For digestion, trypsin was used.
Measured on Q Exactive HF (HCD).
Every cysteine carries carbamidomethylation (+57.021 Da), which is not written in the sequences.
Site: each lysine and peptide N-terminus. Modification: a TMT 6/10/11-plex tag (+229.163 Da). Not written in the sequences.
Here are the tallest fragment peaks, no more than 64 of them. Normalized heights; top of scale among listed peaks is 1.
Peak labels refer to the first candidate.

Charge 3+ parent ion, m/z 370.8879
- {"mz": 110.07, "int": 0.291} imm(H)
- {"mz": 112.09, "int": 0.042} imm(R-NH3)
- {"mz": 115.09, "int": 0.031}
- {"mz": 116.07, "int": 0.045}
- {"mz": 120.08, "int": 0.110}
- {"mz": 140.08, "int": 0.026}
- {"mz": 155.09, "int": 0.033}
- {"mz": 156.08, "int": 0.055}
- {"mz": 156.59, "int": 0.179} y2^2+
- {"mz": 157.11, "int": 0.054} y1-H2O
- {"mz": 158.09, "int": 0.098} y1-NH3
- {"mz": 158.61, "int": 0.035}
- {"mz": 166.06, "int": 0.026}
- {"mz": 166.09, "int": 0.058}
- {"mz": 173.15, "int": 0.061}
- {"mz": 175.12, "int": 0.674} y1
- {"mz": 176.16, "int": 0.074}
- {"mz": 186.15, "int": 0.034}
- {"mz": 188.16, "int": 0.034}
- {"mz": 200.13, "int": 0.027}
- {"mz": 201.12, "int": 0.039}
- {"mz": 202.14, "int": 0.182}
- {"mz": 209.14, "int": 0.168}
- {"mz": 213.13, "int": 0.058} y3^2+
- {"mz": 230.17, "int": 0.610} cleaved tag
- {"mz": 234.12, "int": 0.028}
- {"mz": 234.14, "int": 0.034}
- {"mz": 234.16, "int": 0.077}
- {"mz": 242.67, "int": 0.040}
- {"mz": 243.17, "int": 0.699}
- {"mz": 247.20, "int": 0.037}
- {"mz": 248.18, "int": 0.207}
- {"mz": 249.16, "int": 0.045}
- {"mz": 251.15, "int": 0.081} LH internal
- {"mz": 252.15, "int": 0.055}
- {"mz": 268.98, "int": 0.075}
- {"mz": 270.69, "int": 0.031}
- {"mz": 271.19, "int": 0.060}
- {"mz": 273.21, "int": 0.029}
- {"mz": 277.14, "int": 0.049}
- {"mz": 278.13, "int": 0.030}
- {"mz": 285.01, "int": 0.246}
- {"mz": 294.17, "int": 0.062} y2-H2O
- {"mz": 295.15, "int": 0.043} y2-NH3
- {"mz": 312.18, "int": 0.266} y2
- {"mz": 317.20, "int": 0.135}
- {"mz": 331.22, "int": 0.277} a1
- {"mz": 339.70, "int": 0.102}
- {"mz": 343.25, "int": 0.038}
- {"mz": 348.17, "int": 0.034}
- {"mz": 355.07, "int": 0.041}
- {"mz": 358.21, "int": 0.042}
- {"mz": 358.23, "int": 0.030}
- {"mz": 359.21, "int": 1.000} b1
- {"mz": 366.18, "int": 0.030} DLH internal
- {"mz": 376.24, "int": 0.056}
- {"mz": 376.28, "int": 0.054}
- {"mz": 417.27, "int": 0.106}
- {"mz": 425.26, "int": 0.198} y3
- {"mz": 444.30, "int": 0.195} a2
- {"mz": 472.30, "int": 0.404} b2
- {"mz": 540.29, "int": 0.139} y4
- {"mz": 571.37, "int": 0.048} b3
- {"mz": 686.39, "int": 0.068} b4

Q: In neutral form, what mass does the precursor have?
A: Result 1109.642 Da; calc: (m/z − 1.00728) × 3.

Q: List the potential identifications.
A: EIVDLHR
How sure: high, 99%

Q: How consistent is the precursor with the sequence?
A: The calculated m/z is 370.8871, so the error is +2.0 ppm.